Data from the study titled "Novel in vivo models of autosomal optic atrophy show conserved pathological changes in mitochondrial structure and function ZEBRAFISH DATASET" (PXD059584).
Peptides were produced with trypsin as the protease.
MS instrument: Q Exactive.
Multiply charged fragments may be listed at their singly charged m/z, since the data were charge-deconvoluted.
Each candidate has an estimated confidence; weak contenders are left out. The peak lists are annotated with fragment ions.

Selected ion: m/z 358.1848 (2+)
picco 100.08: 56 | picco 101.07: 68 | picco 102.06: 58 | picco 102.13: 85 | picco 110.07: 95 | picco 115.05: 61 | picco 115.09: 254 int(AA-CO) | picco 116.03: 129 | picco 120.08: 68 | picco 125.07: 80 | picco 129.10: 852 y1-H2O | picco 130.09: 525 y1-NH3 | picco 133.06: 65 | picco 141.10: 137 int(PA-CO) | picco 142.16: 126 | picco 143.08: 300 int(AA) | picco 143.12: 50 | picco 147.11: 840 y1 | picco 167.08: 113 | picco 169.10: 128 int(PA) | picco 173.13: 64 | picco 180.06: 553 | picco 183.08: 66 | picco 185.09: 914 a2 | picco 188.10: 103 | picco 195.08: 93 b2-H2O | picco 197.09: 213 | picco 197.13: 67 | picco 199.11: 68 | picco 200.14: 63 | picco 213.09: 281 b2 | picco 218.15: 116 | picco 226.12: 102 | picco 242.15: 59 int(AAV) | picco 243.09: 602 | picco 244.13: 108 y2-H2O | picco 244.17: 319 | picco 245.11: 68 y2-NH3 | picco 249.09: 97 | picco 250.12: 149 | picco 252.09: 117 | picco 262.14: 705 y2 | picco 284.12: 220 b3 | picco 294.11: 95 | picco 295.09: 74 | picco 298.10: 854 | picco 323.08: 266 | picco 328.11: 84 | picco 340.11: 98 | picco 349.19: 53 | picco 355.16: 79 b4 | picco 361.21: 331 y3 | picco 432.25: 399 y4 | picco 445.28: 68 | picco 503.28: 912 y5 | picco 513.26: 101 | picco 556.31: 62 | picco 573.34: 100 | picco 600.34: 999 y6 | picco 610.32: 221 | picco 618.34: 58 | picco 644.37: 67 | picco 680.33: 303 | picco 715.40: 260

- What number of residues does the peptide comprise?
  7 residues in total.

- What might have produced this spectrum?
  DPAAVDK
Conf.: secure, 99%